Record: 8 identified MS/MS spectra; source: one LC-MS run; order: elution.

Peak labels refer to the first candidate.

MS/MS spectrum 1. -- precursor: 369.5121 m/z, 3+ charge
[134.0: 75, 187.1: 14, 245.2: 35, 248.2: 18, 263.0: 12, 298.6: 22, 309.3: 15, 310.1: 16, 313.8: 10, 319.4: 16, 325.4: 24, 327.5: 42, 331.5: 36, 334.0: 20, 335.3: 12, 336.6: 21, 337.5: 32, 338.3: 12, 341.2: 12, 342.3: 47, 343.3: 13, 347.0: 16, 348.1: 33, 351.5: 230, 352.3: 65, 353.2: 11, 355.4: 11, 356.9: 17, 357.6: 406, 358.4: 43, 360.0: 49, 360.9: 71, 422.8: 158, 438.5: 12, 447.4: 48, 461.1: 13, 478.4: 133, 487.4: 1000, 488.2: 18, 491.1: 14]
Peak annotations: y1 at 134.0, b7++ at 422.8, b8++ at 487.4, y2-H2O at 245.2, b8-H2O++ at 478.4
Best hit: SKKEEIEED
Confidence in the match: high, 85%

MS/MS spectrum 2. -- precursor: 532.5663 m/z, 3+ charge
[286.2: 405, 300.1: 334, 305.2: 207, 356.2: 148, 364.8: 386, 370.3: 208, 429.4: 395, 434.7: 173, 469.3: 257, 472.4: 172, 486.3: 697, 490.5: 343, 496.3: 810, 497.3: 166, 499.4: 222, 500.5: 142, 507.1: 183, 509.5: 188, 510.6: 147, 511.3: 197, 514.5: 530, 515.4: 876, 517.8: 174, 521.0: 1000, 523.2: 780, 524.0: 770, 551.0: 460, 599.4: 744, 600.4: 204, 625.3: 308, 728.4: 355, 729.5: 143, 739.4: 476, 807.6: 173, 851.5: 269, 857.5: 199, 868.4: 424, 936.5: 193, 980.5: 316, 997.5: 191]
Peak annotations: y4 at 496.3, y5 at 625.3, y6 at 739.4, y6++ at 370.3, y7 at 868.4, y7++ at 434.7, y8 at 997.5, y8++ at 499.4, b5 at 599.4, b5++ at 300.1, b6 at 728.4, b6++ at 364.8, b7 at 857.5, b7++ at 429.4, b9++ at 551.0, b4-NH3 at 469.3, b4 or b8++ at 486.3, y4 isotope at 497.3, b5 isotope at 600.4, b6 isotope at 729.5
Best hit: KENNIEENEDM(ox)SK
Confidence in the match: very high, 99%

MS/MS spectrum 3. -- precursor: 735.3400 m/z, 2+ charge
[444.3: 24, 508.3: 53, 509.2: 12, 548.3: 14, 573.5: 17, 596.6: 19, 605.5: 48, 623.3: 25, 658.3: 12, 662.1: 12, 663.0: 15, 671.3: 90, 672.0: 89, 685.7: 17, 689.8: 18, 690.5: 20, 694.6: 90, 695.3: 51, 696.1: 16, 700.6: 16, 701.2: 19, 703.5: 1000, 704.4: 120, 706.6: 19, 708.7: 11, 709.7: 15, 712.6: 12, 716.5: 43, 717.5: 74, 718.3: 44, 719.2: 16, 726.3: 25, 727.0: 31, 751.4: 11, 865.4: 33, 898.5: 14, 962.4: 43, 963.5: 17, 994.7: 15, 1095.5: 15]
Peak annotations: y4 at 508.3, y5 at 623.3, y7 at 865.4, b8 at 962.4, p-H2O++ at 726.3, y4 isotope at 509.2, b8 isotope at 963.5
Best hit: M(ox)LNTENKDSM(ox)VR
Confidence in the match: high, 90%

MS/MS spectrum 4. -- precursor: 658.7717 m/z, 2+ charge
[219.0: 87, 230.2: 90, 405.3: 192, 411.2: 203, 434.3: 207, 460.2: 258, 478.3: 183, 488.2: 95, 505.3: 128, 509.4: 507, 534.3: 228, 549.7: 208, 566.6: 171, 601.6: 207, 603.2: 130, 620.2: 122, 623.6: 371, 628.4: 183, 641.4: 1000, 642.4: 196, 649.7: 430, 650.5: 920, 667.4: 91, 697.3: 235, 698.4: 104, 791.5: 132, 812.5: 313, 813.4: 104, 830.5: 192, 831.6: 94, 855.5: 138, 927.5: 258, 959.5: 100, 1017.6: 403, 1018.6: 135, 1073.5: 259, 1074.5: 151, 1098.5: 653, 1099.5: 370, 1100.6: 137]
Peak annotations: y3 at 405.3, y4 at 534.3, y5 at 697.3, y6 at 812.5, y7 at 927.5, y9 at 1098.5, y9++ at 549.7, y10++ at 623.6, b5 at 505.3, b6 at 620.2, b5-NH3 at 488.2, b6-NH3 at 603.2, p-H2O++ at 649.7, y5 isotope at 698.4, y6 isotope at 813.4, y9 isotope at 1099.5
Best hit: AFGNDDYETER
Confidence in the match: very high, 99%

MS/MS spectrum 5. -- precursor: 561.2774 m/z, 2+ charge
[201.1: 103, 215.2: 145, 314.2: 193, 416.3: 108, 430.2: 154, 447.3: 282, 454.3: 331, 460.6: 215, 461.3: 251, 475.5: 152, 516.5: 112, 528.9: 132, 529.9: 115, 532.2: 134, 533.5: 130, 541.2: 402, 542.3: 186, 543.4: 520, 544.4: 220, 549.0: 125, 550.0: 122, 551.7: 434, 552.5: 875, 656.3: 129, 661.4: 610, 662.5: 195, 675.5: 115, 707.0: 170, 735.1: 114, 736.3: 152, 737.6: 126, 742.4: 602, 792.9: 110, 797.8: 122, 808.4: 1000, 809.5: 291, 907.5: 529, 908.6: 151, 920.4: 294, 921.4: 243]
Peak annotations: y4 at 447.3, y6 at 661.4, y7 at 808.4, y8 at 907.5, y8++ at 454.3, b2 at 215.2, b3 at 314.2, b4 at 461.3, b6 at 675.5, y4-NH3 at 430.2, p-H2O++ at 552.5, y6 isotope at 662.5, y7 isotope at 809.5, y8 isotope at 908.6
Best hit: VDVFVDGNEK
Confidence in the match: high, 90%

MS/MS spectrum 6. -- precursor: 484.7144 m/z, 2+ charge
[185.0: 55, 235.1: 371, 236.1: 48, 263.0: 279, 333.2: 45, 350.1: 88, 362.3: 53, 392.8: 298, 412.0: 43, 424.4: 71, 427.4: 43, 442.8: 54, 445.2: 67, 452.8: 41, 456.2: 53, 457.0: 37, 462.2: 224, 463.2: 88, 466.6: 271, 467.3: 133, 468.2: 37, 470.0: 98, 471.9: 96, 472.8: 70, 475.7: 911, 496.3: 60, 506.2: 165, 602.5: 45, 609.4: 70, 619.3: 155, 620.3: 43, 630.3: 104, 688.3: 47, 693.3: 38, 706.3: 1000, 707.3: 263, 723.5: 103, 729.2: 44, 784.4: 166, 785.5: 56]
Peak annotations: y4 at 506.2, y5 at 619.3, y6 at 706.3, b2 at 263.0, b3 at 350.1, b4 at 463.2, b6 at 693.3, y6-H2O at 688.3, b4-H2O at 445.2, a2 at 235.1, p-H2O++ at 475.7, y5 isotope at 620.3, y6 isotope at 707.3
Best hit: DFSLDDEK
Confidence in the match: very high, 99%

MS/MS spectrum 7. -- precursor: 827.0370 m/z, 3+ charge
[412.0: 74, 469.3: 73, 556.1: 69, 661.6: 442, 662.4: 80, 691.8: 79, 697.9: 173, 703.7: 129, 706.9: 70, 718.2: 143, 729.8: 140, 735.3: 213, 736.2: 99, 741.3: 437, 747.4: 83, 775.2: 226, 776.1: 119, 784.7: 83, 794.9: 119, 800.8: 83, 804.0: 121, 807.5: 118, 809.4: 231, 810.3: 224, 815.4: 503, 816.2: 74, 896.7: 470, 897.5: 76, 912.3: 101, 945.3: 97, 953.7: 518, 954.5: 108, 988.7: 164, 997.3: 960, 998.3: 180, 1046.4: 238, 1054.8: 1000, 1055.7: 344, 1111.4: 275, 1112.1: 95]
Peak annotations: y7++ at 412.0, y12++ at 661.6, y13++ at 718.2, y14++ at 775.2, y16++ at 896.7, y17++ at 953.7, y18++ at 997.3, y19++ at 1054.8, y19+++ at 703.7, y20++ at 1111.4, y20+++ at 741.3, b4-H2O at 469.3, b5-H2O at 556.1, b8-H2O at 912.3
Best hit: EEIDSNNQDIGDVVEDKDTTDK
Confidence in the match: high, 90%

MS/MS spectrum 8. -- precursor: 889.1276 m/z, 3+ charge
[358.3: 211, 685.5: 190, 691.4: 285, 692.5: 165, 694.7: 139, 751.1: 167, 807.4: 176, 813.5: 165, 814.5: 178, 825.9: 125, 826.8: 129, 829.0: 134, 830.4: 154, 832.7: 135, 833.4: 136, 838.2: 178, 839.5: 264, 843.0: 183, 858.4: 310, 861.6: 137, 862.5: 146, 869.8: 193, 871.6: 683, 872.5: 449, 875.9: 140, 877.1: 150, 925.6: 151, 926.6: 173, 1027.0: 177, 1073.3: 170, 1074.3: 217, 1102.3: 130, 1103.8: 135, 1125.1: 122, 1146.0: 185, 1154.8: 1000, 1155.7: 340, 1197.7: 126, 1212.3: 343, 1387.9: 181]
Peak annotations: y3 at 358.3, y6 at 691.4, y7 at 838.2, y8 at 925.6, b6 at 685.5, b7 at 813.5, b14++ at 807.4, b19++ at 1073.3, b20++ at 1154.8, y6 isotope at 692.5
Best hit: LSEELIQTEDEVLLQSFGLYNPK
Confidence in the match: high, 90%

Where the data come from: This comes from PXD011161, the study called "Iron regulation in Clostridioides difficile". Origin (species): Clostridioides difficile 050-P50-2011. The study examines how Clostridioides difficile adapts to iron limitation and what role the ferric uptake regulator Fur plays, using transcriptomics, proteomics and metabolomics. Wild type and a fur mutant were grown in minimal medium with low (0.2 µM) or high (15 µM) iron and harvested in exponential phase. Conditions of this sample: material: cells (cytoplasmic proteome); genotype: wild type; treatment: high iron; dose: 15 µM iron; time: exponential growth phase; medium: Clostridium difficile minimal medium (CDMM). Cleaved with trypsin. The spectra come from LTQ Orbitrap Elite, and fragmentation was by CID. MS2 resolution: low (0.5 m/z tolerance).